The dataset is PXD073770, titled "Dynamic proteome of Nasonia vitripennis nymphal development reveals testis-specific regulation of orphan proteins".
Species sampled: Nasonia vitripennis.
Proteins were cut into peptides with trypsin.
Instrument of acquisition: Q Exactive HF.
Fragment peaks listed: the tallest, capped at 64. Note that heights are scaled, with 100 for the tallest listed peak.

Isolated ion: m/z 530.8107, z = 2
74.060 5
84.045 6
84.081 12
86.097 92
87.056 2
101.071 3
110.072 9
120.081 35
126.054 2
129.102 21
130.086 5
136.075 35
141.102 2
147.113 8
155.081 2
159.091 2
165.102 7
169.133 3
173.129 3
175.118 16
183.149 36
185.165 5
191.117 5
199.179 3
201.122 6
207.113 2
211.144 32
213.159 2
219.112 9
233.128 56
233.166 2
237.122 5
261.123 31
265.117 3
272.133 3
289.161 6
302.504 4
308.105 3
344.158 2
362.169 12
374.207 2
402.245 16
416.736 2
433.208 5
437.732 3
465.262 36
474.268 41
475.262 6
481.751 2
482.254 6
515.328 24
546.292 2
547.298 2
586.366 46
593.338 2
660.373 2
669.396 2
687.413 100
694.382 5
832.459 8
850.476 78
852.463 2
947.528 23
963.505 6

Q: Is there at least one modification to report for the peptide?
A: The answer is no.

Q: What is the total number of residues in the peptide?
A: 9 amino acid residues.

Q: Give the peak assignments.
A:
175.118	y(1) +R
289.161	y(2) +N
402.245	y(3) +L
515.328	y(4) +L
586.366	y(5) +A
687.413	y(6) +T
850.476	y(7) +Y
947.528	y(8) +P
474.268	y(8)^2
211.144	b(2) +LP
374.207	b(3) +Y
546.292	b(5) +TA
272.133	y(2)-NH3
669.396	y(6)-H2O
832.459	y(7)-H2O
416.736	y(7)-H2O^2
465.262	y(8)-H2O^2
183.149	a(2)
233.128	int PY-CO
237.122	int YT-CO
261.123	int PY
265.117	int YT
344.158	int PYT-H2O
362.169	int PYT
433.208	int PYTA
74.060	immonium T
86.097	immonium L/I
87.056	immonium N
136.075	immonium Y

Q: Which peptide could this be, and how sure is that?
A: LPYTALLNR [99%]